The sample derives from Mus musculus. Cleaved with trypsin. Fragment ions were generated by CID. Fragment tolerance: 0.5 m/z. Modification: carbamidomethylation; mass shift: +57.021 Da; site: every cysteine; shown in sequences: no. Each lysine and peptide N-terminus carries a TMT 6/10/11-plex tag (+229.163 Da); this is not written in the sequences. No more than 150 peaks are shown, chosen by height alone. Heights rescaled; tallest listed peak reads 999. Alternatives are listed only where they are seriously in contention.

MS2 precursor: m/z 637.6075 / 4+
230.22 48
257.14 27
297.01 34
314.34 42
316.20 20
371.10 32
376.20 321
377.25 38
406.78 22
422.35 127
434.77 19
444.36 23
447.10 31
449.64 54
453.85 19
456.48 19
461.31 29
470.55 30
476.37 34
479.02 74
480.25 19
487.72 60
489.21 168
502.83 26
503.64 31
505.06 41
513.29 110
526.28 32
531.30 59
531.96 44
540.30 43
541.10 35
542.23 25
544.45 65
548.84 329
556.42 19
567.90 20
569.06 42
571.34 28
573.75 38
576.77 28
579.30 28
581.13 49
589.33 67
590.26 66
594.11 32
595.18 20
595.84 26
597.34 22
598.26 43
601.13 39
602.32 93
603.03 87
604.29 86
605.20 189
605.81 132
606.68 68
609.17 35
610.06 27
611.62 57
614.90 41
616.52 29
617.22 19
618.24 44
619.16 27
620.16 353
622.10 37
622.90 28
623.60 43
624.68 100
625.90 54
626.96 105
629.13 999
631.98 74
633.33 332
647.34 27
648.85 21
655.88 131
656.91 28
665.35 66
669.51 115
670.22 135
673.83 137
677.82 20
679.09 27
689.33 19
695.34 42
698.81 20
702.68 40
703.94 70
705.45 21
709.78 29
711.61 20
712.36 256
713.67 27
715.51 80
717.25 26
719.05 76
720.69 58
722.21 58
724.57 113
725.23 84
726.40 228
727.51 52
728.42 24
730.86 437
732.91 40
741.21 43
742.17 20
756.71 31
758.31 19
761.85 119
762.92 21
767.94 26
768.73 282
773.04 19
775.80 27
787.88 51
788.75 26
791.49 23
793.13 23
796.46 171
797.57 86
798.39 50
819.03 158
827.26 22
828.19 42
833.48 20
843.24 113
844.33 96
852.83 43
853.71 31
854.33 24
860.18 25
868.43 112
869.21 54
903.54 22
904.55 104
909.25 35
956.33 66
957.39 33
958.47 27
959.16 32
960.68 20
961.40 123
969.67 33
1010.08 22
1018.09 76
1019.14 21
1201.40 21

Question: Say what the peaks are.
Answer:
730.86  y11++
633.33  precursor-H2O++++
548.84  y8++
376.20  y1
712.36  b4-H2O
726.40  b10++
605.20  y9++
796.46  y12++
489.21  b2
819.03  b12++
673.83  y10++
670.22  b9++
422.35  b5++
961.40  b15++
761.85  b11++
868.43  b13++
513.29  y2
602.32  b3
377.25  y1 iso1

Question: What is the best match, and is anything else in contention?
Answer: QMLQLLMNHLANVANNHK
Posterior probability: 0.99
Not ruled out: -